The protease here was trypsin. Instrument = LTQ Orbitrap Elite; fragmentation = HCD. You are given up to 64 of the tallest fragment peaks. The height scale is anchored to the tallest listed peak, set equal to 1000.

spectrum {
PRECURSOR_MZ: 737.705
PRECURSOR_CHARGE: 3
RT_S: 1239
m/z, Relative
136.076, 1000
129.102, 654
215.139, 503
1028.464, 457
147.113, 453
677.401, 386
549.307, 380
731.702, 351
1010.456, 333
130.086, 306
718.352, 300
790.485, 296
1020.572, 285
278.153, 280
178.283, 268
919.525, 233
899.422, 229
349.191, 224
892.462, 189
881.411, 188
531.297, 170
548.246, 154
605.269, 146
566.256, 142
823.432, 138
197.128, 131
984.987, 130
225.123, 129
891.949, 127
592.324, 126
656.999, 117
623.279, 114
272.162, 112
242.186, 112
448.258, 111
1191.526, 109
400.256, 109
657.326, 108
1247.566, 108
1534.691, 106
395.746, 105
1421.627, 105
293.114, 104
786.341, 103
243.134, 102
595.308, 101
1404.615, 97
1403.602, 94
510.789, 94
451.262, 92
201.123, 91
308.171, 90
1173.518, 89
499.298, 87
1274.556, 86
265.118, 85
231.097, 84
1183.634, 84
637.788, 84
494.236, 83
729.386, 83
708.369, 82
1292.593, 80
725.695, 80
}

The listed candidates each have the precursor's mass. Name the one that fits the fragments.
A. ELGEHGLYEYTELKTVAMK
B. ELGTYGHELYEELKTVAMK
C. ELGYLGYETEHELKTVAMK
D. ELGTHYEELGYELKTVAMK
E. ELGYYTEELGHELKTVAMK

Choose A, ELGEHGLYEYTELKTVAMK. Matches (b and y ions) = 25 for A, 14 for B, 15 for C, 14 for D and 14 for E.

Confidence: near certain
Peak assignments: 129.102 y1-H2O | 130.086 y1-NH3 | 136.076 immonium Y | 147.113 y1 | 201.123 internal TV | 215.139 a2 | 225.123 b2-H2O | 231.097 internal TE | 242.186 internal LK | 243.134 b2 | 265.118 internal YT | 272.162 a3 | 278.153 y2 | 293.114 internal YE | 308.171 internal HGL | 349.191 y3 | 395.746 y7^2 | 400.256 internal KTVA | 448.258 y4 | 451.262 y8-H2O^2 | 510.789 y9^2 | 531.297 y5-H2O | 548.246 b5-H2O | 549.307 y5 | 566.256 b5 | 592.324 y10^2 | 605.269 b6-H2O | 623.279 b6 | 637.788 b11-H2O^2 | 656.999 y17^3 | 677.401 y6 | 718.352 b7-H2O | 731.702 parent-H2O^3 | 790.485 y7 | 823.432 y14^2 | 881.411 b8-H2O | 891.949 y15^2 | 899.422 b8 | 919.525 y8 | 984.987 y17^2 | 1010.456 b9-H2O | 1020.572 y9 | 1028.464 b9 | 1173.518 b10-H2O | 1183.634 y10 | 1191.526 b10 | 1274.556 b11-H2O | 1292.593 b11 | 1403.602 b12-H2O | 1404.615 b12-H2O M+1 | 1421.627 b12 | 1534.691 b13